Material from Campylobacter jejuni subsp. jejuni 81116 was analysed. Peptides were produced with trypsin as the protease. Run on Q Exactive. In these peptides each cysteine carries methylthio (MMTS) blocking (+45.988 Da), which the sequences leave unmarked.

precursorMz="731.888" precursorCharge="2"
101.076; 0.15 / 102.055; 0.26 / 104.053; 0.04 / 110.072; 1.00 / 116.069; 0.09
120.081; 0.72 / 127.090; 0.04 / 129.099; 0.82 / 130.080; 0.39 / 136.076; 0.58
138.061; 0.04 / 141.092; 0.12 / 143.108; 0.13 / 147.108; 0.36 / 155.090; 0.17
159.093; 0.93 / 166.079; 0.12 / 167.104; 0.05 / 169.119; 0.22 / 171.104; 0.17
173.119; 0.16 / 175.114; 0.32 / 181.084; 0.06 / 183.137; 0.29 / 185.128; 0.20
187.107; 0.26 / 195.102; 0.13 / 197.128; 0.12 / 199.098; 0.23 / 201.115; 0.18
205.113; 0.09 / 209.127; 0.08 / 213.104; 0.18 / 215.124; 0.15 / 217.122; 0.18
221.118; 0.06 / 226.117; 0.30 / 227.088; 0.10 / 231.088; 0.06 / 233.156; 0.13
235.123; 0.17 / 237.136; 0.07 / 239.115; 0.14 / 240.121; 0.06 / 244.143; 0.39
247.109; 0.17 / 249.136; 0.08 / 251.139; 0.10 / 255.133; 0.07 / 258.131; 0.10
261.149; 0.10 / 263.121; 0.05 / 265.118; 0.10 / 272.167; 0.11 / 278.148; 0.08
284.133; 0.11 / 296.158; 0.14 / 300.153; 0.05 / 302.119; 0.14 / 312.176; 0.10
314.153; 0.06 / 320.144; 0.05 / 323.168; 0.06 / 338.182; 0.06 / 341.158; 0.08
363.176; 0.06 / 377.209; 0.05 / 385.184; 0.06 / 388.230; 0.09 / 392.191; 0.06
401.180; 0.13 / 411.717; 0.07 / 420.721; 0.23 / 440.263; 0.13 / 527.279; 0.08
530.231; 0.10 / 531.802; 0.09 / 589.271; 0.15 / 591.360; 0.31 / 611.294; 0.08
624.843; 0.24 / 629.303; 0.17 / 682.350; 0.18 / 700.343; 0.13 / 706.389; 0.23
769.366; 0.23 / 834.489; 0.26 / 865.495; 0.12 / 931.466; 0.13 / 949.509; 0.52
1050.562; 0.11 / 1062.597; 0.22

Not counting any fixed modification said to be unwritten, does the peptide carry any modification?
No modification to report.

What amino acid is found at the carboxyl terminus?
R, that is, arginine.

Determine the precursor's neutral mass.
With 1.00728 as the proton mass, (m/z − 1.00728) × 2 = 1461.761 Da.

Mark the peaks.
m/z 120.081: immonium F
m/z 159.093: immonium W
m/z 187.107: a2+
m/z 401.180: b3+
m/z 531.802: y9++
m/z 591.360: y5+
m/z 611.294: b5-H2O+
m/z 624.843: y10++
m/z 629.303: b5+
m/z 682.350: y11++
m/z 706.389: y6+
m/z 834.489: y7+
m/z 949.509: y8+
m/z 1062.597: y9+

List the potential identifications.
1) VDWLDKDGFVLR (high, 99%)